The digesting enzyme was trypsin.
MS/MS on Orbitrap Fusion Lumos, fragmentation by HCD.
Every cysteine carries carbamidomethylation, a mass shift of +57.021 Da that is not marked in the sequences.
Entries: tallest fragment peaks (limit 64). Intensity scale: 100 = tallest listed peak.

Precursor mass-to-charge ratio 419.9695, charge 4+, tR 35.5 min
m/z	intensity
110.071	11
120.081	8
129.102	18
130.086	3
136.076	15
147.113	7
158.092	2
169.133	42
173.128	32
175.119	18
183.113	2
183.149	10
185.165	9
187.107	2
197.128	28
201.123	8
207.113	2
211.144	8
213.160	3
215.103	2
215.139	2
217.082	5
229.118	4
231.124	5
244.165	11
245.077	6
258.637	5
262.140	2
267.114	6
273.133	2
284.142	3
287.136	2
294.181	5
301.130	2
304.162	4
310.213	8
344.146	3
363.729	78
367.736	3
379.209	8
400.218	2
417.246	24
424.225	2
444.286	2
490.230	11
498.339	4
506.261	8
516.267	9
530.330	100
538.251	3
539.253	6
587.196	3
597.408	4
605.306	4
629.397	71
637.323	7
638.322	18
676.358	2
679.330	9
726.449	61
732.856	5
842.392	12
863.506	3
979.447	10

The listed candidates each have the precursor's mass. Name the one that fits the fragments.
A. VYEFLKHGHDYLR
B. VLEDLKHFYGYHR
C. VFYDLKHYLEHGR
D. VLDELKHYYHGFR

D: VLDELKHYYHGFR. The counts of b and y ions that match are 2 for A, 6 for B, 2 for C and 10 for D.

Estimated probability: 99%
Ion assignments: 110.071 (imm(H)), 120.081 (imm(F)), 136.076 (imm(Y)), 158.092 (y1-NH3), 175.119 (y1), 185.165 (a2), 213.160 (b2), 258.637 (y4^2), 379.209 (y3), 490.230 (y7^2), 516.267 (y4), 679.330 (y5), 732.856 (y11^2), 842.392 (y6), 979.447 (y7)